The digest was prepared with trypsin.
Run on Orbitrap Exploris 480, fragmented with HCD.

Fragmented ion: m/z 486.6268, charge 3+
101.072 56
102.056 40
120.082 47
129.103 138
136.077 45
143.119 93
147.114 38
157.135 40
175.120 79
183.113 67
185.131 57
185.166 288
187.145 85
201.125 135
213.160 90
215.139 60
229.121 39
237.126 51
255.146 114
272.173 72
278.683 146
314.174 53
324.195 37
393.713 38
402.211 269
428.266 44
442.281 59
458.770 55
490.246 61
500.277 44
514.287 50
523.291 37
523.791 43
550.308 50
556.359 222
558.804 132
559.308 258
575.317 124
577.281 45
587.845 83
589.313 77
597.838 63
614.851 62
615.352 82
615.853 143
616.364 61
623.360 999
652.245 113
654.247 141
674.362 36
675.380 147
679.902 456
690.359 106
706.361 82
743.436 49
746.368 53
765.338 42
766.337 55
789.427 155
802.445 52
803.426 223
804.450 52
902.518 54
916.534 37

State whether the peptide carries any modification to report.
No modification to report.

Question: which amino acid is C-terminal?
Residue: lysine (K).

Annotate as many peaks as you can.
y11^2 (623.360) | y12^2 (679.902) | a2 (185.166) | y5 (556.359) | b7 (789.427) | y5^2 (278.683) | y1-H2O (129.103) | b2 (213.160) | y10^2 (587.845) | y11-NH3^2 isotope (615.352) | y11-NH3^2 (614.851) | y4-NH3 (442.281) | b8 (902.518) | imm. Y (136.077) | imm. E (102.056) | y1 (147.114)

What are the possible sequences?
VLAYRGEIPGVRK - confident, 99%

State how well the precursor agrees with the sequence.
The m/z should be 486.6244 in theory, so the error is +4.9 ppm.

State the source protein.
Small ribosomal subunit protein uS14 (rpsZ, A0A1M6G9B6, Desulfofundulus thermosubterraneus), residues 46 to 58.

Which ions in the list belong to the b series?
b2, b7 and b8.